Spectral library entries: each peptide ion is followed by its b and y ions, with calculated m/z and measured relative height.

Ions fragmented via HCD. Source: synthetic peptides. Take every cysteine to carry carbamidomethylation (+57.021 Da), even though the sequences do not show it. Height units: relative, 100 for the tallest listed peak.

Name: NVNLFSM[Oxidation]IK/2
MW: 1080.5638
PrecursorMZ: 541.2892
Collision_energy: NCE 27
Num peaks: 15
147.113 3 y1
214.119 40 b2
260.197 2 y2
328.162 16 b3
377.712 1 y6 2+
407.232 3 y3
434.733 1 y7 2+
441.246 6 b4
484.268 2 y8 2+
494.264 17 y4
588.314 1 b5
641.333 36 y5
754.417 22 y6
868.460 100 y7
967.528 1 y8

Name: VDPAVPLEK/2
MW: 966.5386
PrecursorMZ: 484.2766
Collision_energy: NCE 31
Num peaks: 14
147.113 6 y1
215.103 16 b2
276.155 6 y2
293.184 1 y5 2+
312.155 1 b3
377.229 100 y7 2+
383.193 2 b4
389.239 2 y3
434.742 2 y8 2+
486.292 63 y4
585.361 21 y5
656.398 24 y6
753.451 33 y7
868.477 3 y8

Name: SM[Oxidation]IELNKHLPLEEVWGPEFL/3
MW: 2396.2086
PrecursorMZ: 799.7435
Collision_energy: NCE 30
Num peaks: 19
132.102 32 y1
235.075 53 b2
279.170 100 y2
348.159 23 b3
477.201 21 b4
505.266 23 y4
541.787 6 b9 2+
562.287 17 y5
590.285 11 b5
711.376 20 b12 2+
775.898 35 b13 2+
825.432 32 b14 2+
832.423 10 b7
904.473 13 y15 2+
918.472 12 b15 2+
946.982 24 b16 2+
995.509 7 b17 2+
1082.566 33 b9
1649.857 7 b14